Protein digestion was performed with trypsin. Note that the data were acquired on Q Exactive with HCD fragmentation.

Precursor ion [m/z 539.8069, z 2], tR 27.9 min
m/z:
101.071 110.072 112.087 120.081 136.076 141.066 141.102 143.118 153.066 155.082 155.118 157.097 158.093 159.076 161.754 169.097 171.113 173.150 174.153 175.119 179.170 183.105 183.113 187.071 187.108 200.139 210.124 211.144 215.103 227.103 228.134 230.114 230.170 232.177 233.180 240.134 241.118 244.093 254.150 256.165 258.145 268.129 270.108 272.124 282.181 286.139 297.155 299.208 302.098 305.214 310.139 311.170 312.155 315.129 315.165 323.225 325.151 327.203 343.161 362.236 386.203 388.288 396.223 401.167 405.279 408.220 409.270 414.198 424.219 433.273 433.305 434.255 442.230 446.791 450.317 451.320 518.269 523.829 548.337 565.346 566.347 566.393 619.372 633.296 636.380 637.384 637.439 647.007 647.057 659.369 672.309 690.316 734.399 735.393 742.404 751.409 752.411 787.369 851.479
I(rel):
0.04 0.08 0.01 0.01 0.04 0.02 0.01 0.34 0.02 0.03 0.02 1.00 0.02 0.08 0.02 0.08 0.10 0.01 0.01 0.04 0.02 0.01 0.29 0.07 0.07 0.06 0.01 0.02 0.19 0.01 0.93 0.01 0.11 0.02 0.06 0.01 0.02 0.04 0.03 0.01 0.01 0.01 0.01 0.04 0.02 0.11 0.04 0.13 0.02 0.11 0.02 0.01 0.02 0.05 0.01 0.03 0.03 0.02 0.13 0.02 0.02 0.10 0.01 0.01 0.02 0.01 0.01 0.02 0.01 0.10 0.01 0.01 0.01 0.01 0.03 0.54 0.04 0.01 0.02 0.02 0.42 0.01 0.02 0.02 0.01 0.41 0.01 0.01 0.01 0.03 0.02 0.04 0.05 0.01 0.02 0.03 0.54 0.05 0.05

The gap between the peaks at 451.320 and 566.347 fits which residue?
For a gap of 115.027, the match is aspartate (D), with residue mass 115.027.

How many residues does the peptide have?
Residue count: 8.

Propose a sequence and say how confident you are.
VGAVDADK[TMTpro]
Estimated confidence: 99%

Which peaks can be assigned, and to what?
143.12 = int AV-CO, 157.10 = b2, 159.08 = int DA-CO, 171.11 = int AV, 187.07 = int DA, 187.11 = int VD-CO, 200.14 = a3, 210.12 = b3-H2O, 215.10 = int VD, 228.13 = b3, 286.14 = int AVD, 299.21 = a4, 302.10 = int DAD, 305.21 = cleaved tag, 327.20 = b4, 343.16 = int GAVD, 401.17 = int VDAD, 424.22 = b5-H2O, 442.23 = b5, 451.32 = y1, 548.34 = y2-H2O, 566.35 = y2, 619.37 = y3-H2O, 637.38 = y3, 734.40 = y4-H2O, 752.41 = y4, 851.48 = y5